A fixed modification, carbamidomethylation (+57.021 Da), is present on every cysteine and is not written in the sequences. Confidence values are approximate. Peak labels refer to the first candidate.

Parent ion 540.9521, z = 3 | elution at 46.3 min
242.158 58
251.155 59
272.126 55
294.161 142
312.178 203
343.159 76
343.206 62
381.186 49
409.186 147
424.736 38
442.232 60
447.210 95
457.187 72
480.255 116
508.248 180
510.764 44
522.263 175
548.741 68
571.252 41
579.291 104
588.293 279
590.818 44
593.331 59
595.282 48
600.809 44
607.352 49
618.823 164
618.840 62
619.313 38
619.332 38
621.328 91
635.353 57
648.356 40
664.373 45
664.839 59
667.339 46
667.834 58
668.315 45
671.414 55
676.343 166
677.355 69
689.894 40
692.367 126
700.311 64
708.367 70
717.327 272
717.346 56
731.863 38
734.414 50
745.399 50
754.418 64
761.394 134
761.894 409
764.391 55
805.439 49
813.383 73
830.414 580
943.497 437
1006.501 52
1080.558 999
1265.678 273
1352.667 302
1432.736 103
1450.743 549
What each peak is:
y2	312.178
y4	588.293
y5	717.327
y6	830.414
y7	943.497
y8	1080.558
y10²⁺	618.823
y11²⁺	676.343
y12	1450.743
y13²⁺	761.394
b5	442.232
b11²⁺	590.818
y4-NH3	571.252
y5-NH3	700.311
y6-NH3	813.383
y11-H2O²⁺	667.339
y11-NH3²⁺	667.834
y12-H2O	1432.736
int VDG	272.126
int AVDG	343.159
Top candidate: VAVDGVHLLEFEHR, 0.99
Mods: none | Chemical formula: C73H113N21O21 | Monoisotopic mass: 1619.8420 Da | Precursor mass error: -4.6 ppm | Intensity explained: 53% | Backbone bonds with an ion: 12 of 13 | Measured neutral mass: 1619.834 Da | Residues whose order the peaks leave open: H13-R14

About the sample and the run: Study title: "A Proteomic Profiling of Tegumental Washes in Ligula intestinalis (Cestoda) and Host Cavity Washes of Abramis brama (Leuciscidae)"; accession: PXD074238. Sample details: extract: PBS wash with protease inhibitors. Digestion was done with trypsin. The experiment used timsTOF Pro as its mass spectrometer.